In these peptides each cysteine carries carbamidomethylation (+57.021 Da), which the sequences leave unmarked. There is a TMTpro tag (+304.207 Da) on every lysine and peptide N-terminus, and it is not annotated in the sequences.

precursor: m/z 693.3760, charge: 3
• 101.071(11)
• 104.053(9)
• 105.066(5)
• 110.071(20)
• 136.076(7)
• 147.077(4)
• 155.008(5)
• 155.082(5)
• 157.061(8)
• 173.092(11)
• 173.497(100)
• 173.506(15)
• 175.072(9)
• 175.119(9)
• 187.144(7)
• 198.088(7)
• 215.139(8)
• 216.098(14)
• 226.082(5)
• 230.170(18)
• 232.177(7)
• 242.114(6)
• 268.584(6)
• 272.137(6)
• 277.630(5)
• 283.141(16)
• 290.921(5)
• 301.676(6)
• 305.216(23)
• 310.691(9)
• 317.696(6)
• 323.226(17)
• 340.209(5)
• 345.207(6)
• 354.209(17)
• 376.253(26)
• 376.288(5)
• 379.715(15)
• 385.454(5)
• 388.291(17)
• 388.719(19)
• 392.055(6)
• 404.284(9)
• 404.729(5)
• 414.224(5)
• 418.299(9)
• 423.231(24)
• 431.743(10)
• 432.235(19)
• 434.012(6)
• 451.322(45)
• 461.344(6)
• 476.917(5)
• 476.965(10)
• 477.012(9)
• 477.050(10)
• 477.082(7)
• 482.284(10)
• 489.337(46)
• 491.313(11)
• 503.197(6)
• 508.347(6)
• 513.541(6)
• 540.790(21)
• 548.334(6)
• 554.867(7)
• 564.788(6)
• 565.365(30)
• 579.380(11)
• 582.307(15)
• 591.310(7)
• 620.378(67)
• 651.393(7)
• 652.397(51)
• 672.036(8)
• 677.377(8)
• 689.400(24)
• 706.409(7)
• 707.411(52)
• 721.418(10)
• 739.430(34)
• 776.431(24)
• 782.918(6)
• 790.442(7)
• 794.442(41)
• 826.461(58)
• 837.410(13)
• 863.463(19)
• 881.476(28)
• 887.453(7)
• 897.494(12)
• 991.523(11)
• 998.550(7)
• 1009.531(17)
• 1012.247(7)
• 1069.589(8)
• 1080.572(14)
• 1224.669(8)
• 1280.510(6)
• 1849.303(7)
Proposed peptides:
- ALMSSSQATASSSNK	0.99
Error: +4.4 ppm
Matched intensity: 52%
Protein match: Proteasome adapter and scaffold protein ECM29 (Ecpas, Q6PDI5)
Observed mass: 2077.106 Da
Order not fixed by the main ion series: none
Assigned peaks: b3 620.38 | y5 826.46 | b4 707.41 | y3 652.40 | b2 489.34 | y1 451.32 | b5 794.44 | y4 739.43 | y2 565.37 | b6 881.48 | b1 376.25 | b4-H2O 689.40 | b5-H2O 776.43 | tag ion 305.22 | b6-H2O 863.46 | b7 1009.53 | int(SQ) 216.10 | b8 1080.57 | y6 897.49 | b7-H2O 991.52 | imm Q 101.07 | int(AT) 173.09 | y4-H2O 721.42 | imm M 104.05 | int(SS) 175.07 | y8 1069.59 | int(SS-H2O) 157.06 | y7 998.55 | int(SQ-H2O) 198.09 | y2-NH3 548.33 | y3-H2O 2+ 317.70 | a2 461.34 | y5-H2O 2+ 404.73 | int(AT-H2O) 155.08 | int(SS-CO) 147.08

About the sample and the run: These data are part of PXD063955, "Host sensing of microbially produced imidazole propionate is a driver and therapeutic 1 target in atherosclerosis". Sample origin: Mus musculus. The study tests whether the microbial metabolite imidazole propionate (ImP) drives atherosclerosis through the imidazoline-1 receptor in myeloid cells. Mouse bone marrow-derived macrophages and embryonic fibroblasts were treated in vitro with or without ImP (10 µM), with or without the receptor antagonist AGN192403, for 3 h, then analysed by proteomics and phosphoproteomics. The digesting enzyme was trypsin. The instrument was Orbitrap Fusion, and the fragmentation method was HCD.